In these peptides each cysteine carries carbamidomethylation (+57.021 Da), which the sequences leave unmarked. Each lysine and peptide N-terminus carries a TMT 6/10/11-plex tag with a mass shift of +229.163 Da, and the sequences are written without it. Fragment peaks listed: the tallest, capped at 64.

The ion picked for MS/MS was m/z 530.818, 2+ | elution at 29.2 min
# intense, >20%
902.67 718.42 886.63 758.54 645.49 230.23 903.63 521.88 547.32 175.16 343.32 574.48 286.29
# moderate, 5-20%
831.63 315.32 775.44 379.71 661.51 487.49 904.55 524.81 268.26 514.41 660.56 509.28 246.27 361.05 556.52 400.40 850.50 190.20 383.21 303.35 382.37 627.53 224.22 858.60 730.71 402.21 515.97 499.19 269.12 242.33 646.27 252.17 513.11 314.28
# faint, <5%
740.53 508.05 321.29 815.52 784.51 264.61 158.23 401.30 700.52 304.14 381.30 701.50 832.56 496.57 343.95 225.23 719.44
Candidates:
* LGSSALQR - 0.99
Theoretical neutral mass: 1059.6239 Da | Share of listed intensity explained: 53% | Bonds covered: 5 of 7 | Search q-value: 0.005 | Source protein: NADH-ubiquinone oxidoreductase 75 kDa subunit, mitochondrial (Ndufs1, Q91VD9) | Location: 476-483 | Organism: Mus musculus | Stretches of unproven order: S3-A5
Fragment matches:
158.23 y1-NH3
175.16 y1
286.29 y2-NH3
303.35 y2
315.32 a1
343.32 b1
382.37 b2-H2O
400.40 b2
487.49 b3 or y4
521.88 p-H2O²⁺
556.52 b4-H2O or y5-H2O
574.48 y5 or b4
627.53 b5-H2O
645.49 b5
661.51 y6
700.52 y7-H2O
718.42 y7
719.44 y7 13C
740.53 b6-H2O
758.54 b6
858.60 a7
886.63 b7

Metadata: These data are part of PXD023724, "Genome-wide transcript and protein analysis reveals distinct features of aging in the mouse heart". Organism of origin: Mus musculus. Sample conditions: strain: Diversity Outbred; material: heart; mixed in run: 10 mice of ages 6, 12 and 18 months, both sexes. Proteins were cut into peptides with trypsin. Which instrument and fragmentation? Orbitrap Fusion and CID. Fragment masses are of low resolution, good to about 0.5 m/z.